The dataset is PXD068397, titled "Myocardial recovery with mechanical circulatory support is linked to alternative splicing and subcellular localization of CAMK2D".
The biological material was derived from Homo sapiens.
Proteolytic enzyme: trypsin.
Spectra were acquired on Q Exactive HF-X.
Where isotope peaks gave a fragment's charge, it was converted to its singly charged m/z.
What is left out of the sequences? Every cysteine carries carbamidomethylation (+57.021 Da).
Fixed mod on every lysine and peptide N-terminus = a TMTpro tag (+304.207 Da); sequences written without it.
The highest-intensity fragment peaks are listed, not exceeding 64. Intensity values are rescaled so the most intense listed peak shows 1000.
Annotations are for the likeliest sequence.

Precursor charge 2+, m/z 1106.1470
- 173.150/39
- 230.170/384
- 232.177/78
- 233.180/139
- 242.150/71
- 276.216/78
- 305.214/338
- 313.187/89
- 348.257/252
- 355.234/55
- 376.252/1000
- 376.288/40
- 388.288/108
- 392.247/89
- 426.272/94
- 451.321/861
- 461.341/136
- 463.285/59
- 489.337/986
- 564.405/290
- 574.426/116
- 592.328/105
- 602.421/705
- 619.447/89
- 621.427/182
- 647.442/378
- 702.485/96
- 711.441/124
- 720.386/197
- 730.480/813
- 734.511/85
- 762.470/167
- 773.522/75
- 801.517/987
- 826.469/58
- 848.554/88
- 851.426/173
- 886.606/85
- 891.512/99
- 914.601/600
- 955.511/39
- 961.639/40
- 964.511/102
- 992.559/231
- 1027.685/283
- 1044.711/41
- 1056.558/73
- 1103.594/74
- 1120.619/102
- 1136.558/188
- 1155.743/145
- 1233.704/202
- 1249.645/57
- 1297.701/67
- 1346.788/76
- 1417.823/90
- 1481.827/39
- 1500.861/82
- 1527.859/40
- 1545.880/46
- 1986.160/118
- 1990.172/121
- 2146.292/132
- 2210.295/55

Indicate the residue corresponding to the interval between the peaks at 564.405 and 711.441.
The difference is 147.036, which corresponds to methionine (M) with oxidation, residue mass 147.035.

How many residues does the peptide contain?
14 residues in total.

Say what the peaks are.
y(1) +K (451.321), y(2) +L (564.405), y(3) +M(ox) (711.441), y(4) +D (826.469), y(5) +E (955.511), y(6) +T (1056.558), y(8) +LQ (1297.701), y(10) +AI (1481.827), b(1) +A (376.252), b(2) +L (489.337), b(3) +L (602.421), b(4) +Q (730.480), b(5) +A (801.517), b(6) +I (914.601), b(7) +L (1027.685), b(8) +Q (1155.743), b(11) +TED (1500.861), y(3)-CH4SO (647.442), y(4)-CH4SO (762.470), y(5)-CH4SO (891.512), y(6)-CH4SO (992.559), y(7)-CH4SO (1120.619), y(8)-CH4SO (1233.704), y(9)-CH4SO (1346.788), y(10)-CH4SO (1417.823), y(11)-CH4SO (1545.880), a(1) (348.257), a(2) (461.341), a(3) (574.426), a(4) (702.485), a(5) (773.522), a(6) (886.606), int(LQ) (242.150), int(LQA) (313.187), int(LLQ) (355.234), int(LLQA) (426.272), tag ion (305.214)

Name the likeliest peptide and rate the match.
#1 ALLQAILQTEDM(ox)LK (prob. 0.99)

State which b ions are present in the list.
b1, b2, b3, b4, b5, b6, b7, b8 and b11.

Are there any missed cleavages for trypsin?
Missed sites: 0.

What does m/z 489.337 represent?
m/z 489.337, ion b(2), the first 2 residues (AL), charge 1+.

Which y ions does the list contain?
y1, y2, y3, y4, y5, y6, y8 and y10.